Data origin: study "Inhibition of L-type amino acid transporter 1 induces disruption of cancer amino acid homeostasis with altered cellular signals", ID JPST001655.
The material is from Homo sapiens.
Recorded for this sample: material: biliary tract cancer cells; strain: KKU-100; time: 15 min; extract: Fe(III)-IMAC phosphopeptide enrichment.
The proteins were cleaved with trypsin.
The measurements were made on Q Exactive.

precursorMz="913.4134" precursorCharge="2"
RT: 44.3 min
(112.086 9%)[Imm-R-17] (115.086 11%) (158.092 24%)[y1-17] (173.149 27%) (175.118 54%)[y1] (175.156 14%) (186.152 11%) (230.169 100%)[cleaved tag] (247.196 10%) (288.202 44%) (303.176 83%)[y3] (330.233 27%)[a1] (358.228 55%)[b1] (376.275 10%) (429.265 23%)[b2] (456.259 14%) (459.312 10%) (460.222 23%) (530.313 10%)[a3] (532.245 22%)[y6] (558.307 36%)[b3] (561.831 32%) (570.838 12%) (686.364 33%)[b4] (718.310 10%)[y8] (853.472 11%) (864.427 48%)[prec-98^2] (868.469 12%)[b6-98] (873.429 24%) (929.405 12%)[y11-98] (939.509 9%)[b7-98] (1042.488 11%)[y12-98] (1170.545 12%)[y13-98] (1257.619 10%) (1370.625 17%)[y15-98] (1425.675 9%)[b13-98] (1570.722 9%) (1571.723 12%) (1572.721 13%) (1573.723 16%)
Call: [+229.1629]-QAEQLS[+79.9663]AAGEGGDAGR (99%)
Monoisotopic mass: 1824.8206 Da | Cleavages seen: 8 of 15 | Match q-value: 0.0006 | Protein: RNA-binding protein PNO1 (PNO1, Q9NRX1) | Protein positions: 31-46 | Taxon: Homo sapiens | Observed mass: 1824.812 Da | Order not shown by the fragments: L5-A8, G9-E10, G11-D13, A14-G15